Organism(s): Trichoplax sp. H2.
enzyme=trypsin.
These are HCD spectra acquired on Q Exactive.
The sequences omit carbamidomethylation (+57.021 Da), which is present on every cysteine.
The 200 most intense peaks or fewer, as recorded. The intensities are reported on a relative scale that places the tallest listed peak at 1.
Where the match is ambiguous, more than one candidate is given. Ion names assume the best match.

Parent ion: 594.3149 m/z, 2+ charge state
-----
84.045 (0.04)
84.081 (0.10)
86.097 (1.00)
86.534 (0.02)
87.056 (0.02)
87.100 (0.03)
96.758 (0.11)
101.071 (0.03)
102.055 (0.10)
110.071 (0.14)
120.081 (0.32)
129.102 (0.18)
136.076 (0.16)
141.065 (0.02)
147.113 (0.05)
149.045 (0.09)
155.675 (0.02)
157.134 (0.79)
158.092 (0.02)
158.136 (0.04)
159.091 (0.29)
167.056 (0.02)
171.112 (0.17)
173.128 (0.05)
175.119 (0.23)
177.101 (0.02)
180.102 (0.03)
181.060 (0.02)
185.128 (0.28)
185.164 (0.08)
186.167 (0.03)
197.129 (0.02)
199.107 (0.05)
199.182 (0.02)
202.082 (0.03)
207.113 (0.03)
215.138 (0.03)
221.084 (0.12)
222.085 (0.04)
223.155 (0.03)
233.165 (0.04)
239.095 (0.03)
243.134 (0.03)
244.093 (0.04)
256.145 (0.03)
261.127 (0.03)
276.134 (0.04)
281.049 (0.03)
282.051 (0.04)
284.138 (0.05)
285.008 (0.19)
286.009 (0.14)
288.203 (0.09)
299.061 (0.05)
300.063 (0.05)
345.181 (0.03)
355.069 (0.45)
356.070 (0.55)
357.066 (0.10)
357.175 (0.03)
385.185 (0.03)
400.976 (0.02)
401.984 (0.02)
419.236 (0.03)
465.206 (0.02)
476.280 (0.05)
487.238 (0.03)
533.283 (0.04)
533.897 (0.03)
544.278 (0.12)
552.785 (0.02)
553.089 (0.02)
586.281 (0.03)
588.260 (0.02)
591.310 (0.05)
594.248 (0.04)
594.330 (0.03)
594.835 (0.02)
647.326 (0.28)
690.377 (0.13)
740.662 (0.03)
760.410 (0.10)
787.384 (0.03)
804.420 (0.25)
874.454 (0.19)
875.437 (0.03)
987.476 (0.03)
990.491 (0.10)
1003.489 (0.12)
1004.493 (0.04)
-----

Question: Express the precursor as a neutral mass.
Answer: 1186.615 Da. Working: subtract the proton mass 1.00728 from the m/z, then multiply by 2.

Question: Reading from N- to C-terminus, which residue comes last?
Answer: Arginine [R].

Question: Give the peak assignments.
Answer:
| m/z | ion |
|---|---|
| 175.119 | y1+ +R |
| 288.203 | y2+ +L |
| 419.236 | y3+ +M |
| 533.283 | y4+ +N |
| 647.326 | y5+ +N |
| 760.410 | y6+ +I |
| 874.454 | y7+ +N |
| 1003.489 | y8+ +E |
| 185.128 | b2+ +AI |
| 158.092 | y1-NH3+ |
| 157.134 | a2+ |
| 357.175 | int(IEN) |
| 84.045 | immonium E-H2O |
| 86.097 | immonium L/I |
| 87.056 | immonium N |
| 102.055 | immonium E |
| 87.100 | immonium L/I isotope |
| 158.136 | a2+ isotope |
| 1004.493 | y8+ isotope |

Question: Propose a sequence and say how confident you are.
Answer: AIENINNMLR
P(correct): 99%
Likely interfering peptide: TPWNVDTLSR, 2+, precursor 594.80. Ions: b2+ 199.107, b3+ 385.185, y4+ 476.280, y5+ 591.310, y6+ 690.377, y7+ 804.420, y8+ 990.491